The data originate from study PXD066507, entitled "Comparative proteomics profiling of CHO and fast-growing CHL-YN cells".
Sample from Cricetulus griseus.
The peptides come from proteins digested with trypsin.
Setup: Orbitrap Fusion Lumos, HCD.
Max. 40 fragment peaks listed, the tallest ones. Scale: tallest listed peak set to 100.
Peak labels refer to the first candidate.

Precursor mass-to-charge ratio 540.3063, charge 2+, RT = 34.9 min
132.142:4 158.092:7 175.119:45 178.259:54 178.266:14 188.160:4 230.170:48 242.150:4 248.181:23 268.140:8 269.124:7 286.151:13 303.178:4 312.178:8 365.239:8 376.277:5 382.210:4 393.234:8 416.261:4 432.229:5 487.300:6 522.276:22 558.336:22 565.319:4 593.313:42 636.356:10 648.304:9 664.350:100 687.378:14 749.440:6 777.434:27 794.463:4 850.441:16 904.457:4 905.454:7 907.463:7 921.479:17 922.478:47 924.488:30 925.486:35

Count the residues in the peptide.
The peptide is 7 residues long.

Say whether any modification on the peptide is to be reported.
Affirmative: a TMT 6/10/11-plex tag on the N-terminus.

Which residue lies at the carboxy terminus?
Arginine, symbol R.

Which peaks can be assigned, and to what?
y1 (175.119) | y2 (303.178) | y3 (416.261) | y4 (487.300) | y5 (558.336) | y6 (687.378) | b1 (393.234) | b2 (522.276) | b3 (593.313) | b4 (664.350) | b5 (777.434) | y1-NH3 (158.092) | y2-NH3 (286.151) | a1 (365.239) | a3 (565.319) | a4 (636.356) | a5 (749.440) | internal-IQ (242.150) | whole tag (230.170)

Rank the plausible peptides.
[+229.1629]-YEAAIQR - 0.99

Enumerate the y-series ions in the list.
y1, y2, y3, y4, y5 and y6.

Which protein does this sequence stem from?
MAP7 domain-containing protein 1 isoform X2 (Map7d1, A0A9J7FCK6), residues 213 to 219.

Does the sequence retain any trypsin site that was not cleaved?
No site was missed.

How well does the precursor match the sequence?
theoretical_mz=540.3060; error=+0.6 ppm.